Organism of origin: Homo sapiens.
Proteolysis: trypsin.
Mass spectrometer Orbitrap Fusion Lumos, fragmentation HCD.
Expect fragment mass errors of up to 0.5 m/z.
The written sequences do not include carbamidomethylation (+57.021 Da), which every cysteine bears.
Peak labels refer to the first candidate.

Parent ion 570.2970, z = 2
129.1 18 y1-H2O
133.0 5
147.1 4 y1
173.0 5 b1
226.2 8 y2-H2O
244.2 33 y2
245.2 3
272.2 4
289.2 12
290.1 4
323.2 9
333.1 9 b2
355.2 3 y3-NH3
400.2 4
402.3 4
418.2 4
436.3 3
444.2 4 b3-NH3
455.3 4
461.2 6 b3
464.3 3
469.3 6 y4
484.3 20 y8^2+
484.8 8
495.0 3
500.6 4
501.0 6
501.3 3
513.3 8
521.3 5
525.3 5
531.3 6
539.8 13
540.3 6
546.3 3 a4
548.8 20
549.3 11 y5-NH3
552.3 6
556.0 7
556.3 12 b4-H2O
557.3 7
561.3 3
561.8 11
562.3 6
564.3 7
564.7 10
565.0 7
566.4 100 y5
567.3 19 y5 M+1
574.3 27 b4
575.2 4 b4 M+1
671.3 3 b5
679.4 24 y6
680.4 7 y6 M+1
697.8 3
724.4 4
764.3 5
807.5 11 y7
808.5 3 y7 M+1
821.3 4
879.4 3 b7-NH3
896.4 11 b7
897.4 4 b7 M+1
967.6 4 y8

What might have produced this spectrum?
1) (carb)-ECKLPPQPK, 0.90